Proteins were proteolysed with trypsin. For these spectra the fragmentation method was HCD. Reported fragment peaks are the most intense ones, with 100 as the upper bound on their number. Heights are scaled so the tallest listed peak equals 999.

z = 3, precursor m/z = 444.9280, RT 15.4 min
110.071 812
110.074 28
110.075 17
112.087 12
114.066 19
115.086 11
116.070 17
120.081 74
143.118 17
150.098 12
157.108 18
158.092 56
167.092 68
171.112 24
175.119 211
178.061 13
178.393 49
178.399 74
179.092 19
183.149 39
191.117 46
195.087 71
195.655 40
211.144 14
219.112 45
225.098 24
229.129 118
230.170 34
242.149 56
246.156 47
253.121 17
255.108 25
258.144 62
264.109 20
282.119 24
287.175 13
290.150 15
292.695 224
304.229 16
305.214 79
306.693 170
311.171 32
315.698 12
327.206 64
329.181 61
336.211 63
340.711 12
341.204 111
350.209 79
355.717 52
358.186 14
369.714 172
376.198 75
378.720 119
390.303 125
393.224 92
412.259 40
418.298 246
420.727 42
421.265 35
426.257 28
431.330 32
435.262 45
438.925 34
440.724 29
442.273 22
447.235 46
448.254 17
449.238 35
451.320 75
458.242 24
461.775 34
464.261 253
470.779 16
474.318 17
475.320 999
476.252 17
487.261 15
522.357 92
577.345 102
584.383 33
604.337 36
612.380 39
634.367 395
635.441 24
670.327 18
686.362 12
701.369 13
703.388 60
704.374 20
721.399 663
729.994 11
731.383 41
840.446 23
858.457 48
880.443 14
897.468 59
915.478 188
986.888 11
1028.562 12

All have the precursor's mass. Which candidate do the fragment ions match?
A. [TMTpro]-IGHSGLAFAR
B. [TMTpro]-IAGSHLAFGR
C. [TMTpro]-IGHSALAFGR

Option A. Matched b and y ion counts: 18 for A, 5 for B and 12 for C.

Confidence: 0.99
Fragment annotation:
110.071	imm H
112.087	imm R-NH3
120.081	imm F
143.118	GL-CO internal
157.108	y_1-H2O
158.092	y_1-NH3
167.092	GH-CO internal
171.112	GL internal
175.119	y_1
191.117	AF-CO internal
195.087	GH internal
219.112	AF internal
225.098	HS internal
229.129	y_2-NH3
242.149	GLA internal
246.156	y_2
258.144	SGL internal
264.109	GHS-H2O internal
282.119	GHS internal
290.150	AFA internal
305.214	intact tag
306.693	b_3++
329.181	SGLA internal
341.204	b_4-H2O++
350.209	b_4++
369.714	b_5-H2O++
376.198	y_3-NH3
378.720	b_5++
390.303	a_1
393.224	y_3
418.298	b_1
420.727	y_8-H2O++
426.257	b_6-H2O++
435.262	b_6++
438.925	precursor-H2O+++
447.235	y_4-NH3
449.238	y_9-H2O++
458.242	y_9++
461.775	b_7-H2O++
464.261	y_4
470.779	b_7++
475.320	b_2
577.345	y_5
584.383	a_3
612.380	b_3
634.367	y_6
703.388	y_7-H2O
704.374	y_7-NH3
721.399	y_7
840.446	y_8-H2O
858.457	y_8
897.468	y_9-H2O
915.478	y_9